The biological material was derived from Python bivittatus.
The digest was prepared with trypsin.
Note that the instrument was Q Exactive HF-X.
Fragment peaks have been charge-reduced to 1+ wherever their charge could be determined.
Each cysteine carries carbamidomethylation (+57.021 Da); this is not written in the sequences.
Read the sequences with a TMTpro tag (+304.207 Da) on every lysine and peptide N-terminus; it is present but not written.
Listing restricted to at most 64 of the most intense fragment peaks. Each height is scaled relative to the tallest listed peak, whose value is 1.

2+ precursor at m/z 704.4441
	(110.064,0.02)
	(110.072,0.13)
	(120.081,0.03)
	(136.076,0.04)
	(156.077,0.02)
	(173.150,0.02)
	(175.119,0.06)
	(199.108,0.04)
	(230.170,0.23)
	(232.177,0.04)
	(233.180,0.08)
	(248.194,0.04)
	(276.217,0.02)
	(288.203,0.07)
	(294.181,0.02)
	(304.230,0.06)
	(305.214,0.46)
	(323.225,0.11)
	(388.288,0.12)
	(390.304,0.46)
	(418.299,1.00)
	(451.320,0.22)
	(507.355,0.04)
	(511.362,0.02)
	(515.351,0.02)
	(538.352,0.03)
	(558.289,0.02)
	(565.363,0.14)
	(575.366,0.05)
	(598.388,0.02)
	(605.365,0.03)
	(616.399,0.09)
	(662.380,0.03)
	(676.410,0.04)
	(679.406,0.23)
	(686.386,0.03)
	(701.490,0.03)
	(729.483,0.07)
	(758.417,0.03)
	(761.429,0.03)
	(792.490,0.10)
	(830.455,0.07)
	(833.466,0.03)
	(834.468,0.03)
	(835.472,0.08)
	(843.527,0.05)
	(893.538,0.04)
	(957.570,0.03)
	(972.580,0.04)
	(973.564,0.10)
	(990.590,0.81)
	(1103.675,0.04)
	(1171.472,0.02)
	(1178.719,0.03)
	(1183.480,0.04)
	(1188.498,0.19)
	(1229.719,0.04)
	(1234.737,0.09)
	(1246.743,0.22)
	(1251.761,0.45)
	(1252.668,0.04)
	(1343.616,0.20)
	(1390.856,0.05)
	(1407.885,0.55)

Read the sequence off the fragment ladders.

The precursor at m/z 704.4441, charge 2+, has a neutral mass of 1406.874 Da.

y ladder, read from the C-terminal end, beginning with water plus a proton (19.018):
y1 451.320: +432.302 = K(+304.21)
y2 565.363: +114.043 = N
y3 679.406: +114.043 = N
y4 792.490: +113.084 = L/I
y5 893.538: +101.048 = T
y6 990.590: +97.052 = P
The last y ion falls 417.29 short of MH+, which corresponds to L/I with the terminal +304.21

b-ion series, N-terminus onward, starting at 1.007 (a proton):
b1 418.299: +417.292 = L/I with the terminal +304.21
b2 515.351: +97.052 = P
b3 616.399: +101.048 = T
b4 729.483: +113.084 = L/I
b5 843.527: +114.044 = N
b6 957.570: +114.043 = N
Last b ion to whole peptide (MH+, less water): 432.30 = K(+304.21)

The matched peptide reads LPTINNK and has a calculated mass of 1406.874 Da. These steps cannot tell L from I.

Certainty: high
Peak assignments:
m/z 199.108: PT internal
m/z 305.214: tag ion
m/z 390.304: a1
m/z 418.299: b1
m/z 451.320: y1
m/z 515.351: b2
m/z 565.363: y2
m/z 598.388: b3-18
m/z 616.399: b3
m/z 662.380: y3-17
m/z 679.406: y3
m/z 701.490: a4
m/z 729.483: b4
m/z 792.490: y4
m/z 843.527: b5
m/z 893.538: y5
m/z 957.570: b6
m/z 972.580: y6-18
m/z 973.564: y6-17
m/z 990.590: y6
m/z 1407.885: prec